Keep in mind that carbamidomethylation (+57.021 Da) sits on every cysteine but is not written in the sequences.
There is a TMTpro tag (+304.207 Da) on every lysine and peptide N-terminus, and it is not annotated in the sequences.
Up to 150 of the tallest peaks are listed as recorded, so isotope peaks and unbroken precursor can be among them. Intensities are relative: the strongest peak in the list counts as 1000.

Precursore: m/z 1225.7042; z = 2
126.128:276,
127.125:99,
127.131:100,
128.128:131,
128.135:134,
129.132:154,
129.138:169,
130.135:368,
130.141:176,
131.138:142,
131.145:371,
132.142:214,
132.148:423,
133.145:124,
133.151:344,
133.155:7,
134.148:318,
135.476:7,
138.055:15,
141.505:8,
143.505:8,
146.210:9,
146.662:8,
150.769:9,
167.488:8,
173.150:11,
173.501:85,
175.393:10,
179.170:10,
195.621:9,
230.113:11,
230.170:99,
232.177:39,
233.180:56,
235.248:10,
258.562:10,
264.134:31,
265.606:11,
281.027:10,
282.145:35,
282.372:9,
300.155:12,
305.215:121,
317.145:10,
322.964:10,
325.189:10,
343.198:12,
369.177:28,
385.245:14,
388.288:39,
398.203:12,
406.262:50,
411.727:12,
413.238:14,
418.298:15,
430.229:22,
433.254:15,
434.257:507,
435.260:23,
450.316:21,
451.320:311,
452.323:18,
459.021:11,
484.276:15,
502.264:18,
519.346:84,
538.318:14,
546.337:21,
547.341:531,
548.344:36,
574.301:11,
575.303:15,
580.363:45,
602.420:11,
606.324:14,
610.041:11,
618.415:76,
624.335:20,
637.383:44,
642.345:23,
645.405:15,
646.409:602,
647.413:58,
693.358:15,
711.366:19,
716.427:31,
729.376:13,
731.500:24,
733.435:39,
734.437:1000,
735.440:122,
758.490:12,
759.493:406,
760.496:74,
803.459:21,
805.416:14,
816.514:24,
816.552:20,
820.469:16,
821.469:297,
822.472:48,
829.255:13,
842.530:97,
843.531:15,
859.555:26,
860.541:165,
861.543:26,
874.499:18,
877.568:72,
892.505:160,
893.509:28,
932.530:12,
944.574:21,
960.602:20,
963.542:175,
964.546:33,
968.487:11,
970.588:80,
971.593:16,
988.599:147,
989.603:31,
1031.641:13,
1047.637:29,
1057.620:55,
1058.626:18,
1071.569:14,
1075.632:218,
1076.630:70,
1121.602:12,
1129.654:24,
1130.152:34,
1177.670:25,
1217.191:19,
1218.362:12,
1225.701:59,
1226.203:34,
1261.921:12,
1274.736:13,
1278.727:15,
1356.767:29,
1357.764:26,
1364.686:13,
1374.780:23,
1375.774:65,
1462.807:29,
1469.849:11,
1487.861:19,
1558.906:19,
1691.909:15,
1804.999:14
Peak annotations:
- y1, 451.320
- y2, 580.363
- y3, 637.383
- y4, 734.437
- y5, 821.469
- y6, 892.505
- y7, 963.542
- y9, 1177.670
- y10, 1278.727
- y11, 1375.774
- y12, 1462.807
- y14, 1691.909
- y15, 1804.999
- b1, 434.257
- b2, 547.341
- b3, 646.409
- b4, 759.493
- b5, 860.541
- b6, 988.599
- b7, 1075.632
- b10, 1374.780
- b11, 1487.861
- b12, 1558.906
- y4-H2O, 716.427
- y5-H2O, 803.459
- y6-H2O, 874.499
- b5-H2O, 842.530
- b6-H2O, 970.588
- b7-H2O, 1057.620
- b10-H2O, 1356.767
- b11-H2O, 1469.849
- a1, 406.262
- a2, 519.346
- a3, 618.415
- a4, 731.500
- a6, 960.602
- a7, 1047.637
- precursor-NH3^2, 1217.191
- precursor^2, 1225.701
- internal TQ, 230.113
- internal PTT-H2O, 282.145
- internal PTT, 300.155
- internal TQS, 317.145
- internal LTQ-H2O, 325.189
- internal LTQ, 343.198
- internal PTTI, 413.238
- internal LTQS, 430.229
- internal PTTIA, 484.276
- tag ion, 305.215
- reporter, 126.128
- reporter, 127.125
- reporter, 127.131
- reporter, 128.128
- reporter, 128.135
- reporter, 129.132
- reporter, 129.138
- reporter, 130.135
- reporter, 130.141
- reporter, 131.138
- reporter, 131.145
- reporter, 132.142
- reporter, 132.148
- reporter, 133.145
- reporter, 133.151
- reporter, 133.155
- reporter, 134.148
- b1 isotope, 435.260
- y1 isotope, 452.323
- b2 isotope, 548.344
- b3 isotope, 647.413
- y4 isotope, 735.440
- b4 isotope, 760.496
- y5 isotope, 822.472
- b5-H2O isotope, 843.531
- b5 isotope, 861.543
- y6 isotope, 893.509
- y7 isotope, 964.546
- b6-H2O isotope, 971.593
- b6 isotope, 989.603
- b7-H2O isotope, 1058.626
- b7 isotope, 1076.630
- precursor^2 isotope, 1226.203
- b10-H2O isotope, 1357.764
Putative peptide: EIVLTQSPTTIAASPGEK (0.99)
Mods: only the fixed ones; Calculated monoisotopic mass: 2449.3925 Da; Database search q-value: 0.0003; Taxon: Rattus norvegicus; Precursor neutral mass: 2449.394 Da; Residues the ladder does not order: none

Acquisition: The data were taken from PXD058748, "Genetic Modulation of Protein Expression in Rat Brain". The sample is from Rattus norvegicus. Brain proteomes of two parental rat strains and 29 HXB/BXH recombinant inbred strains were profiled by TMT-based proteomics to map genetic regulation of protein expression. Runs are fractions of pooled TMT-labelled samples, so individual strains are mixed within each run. Recorded for this sample: material: whole brain. Digested with trypsin. The instrument in this experiment was Orbitrap Fusion; ions were fragmented by HCD.